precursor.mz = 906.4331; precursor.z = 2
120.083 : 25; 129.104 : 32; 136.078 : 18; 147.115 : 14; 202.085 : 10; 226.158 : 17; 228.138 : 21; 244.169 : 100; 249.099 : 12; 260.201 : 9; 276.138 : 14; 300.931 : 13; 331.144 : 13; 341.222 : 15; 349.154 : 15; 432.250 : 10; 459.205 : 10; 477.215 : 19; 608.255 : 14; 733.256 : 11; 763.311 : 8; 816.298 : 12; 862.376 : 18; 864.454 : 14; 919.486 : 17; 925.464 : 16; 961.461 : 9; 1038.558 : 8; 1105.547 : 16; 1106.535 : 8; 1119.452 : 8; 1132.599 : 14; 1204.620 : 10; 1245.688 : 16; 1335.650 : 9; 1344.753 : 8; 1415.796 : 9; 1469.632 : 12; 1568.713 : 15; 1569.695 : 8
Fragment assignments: 244.169 (y2), 129.104 (y1-H2O), 120.083 (immonium F), 477.215 (b4), 136.078 (immonium Y), 226.158 (y2-H2O), 1105.547 (y9), 349.154 (b3), 1568.713 (b13), 147.115 (y1), 608.255 (b5), 276.138 (int(FQ)), 331.144 (b3-H2O), 1469.632 (b12), 459.205 (b4-H2O), 1204.620 (y10), 202.085 (b2), 1335.650 (y11)
Candidate: [+43.0058]-GTFQMVFDHYEAVPK 85%
Modified residues: carbamylation on the N-terminus; Molecular formula: C83H118N20O24S; Theoretical neutral mass: 1810.8349 Da; Observed mass: 1810.852 Da; Order not shown by the fragments: G1-T2, F7-A12

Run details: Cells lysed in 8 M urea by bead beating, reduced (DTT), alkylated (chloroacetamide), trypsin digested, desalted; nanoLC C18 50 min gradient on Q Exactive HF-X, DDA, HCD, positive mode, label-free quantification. Sample conditions: material: bacterial cells; medium: meat simulation medium; time: exponential growth phase. The peptides come from proteins digested with trypsin. MS instrument: Q Exactive HF-X | fragmentation: HCD.